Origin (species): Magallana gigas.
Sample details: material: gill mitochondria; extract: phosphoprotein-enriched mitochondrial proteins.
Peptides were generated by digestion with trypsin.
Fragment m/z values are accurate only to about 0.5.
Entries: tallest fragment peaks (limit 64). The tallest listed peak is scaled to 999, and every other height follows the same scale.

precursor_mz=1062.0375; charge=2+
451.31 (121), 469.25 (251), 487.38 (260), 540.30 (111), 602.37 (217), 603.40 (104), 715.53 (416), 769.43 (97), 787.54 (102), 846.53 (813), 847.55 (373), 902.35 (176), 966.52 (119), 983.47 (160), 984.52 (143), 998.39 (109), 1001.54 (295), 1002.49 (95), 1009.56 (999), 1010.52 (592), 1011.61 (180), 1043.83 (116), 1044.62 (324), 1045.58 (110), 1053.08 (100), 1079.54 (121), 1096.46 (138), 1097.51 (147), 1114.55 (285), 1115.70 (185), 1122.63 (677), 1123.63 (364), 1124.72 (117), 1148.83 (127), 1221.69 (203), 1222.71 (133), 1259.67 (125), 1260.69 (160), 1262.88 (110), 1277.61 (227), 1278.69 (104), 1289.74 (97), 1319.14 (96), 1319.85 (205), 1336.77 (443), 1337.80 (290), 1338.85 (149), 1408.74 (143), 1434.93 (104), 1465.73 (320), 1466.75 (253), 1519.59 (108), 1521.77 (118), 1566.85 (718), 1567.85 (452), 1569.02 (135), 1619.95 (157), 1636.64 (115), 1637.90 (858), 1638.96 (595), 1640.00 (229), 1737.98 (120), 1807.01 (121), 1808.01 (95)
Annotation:
b6-NH3 469.25
y5 487.38
b7-NH3 540.30
y6 602.37
y6 isotope 603.40
y7 715.53
b9-H2O 769.43
y8 846.53
y8 isotope 847.55
b10 902.35
b11-H2O 983.47
b11 1001.54
b11 isotope 1002.49
y9 1009.56
y9 isotope 1010.52
precursor-H2O 2+ 1053.08
b12-H2O 1096.46
b12-NH3 1097.51
b12 1114.55
b12 isotope 1115.70
y10 1122.63
y10 isotope 1123.63
y11 1221.69
y11 isotope 1222.71
b13-H2O 1259.67
b13-NH3 1260.69
b13 1277.61
b13 isotope 1278.69
y12 1336.77
y12 isotope 1337.80
b14 1408.74
y13 1465.73
y13 isotope 1466.75
b15 1521.77
y14 1566.85
y14 isotope 1567.85
b16 1636.64
y15 1637.90
y15 isotope 1638.96
b18 1807.01
b18 isotope 1808.01
Top hit: GASGNVATEDVLYMLDGLGIK [near certain]
Modifications: none; Elemental formula: C92H151N23O32S; Theoretical neutral mass: 2122.0616 Da; Error: -0.6 ppm; Bonds covered: 12 of 20; Protein: hydroxymethylglutaryl-CoA lyase (CGI_10014727, K1QY22); Position in protein: 246-266; Order taken from the database: G1-V6, G17-L18, G19-K21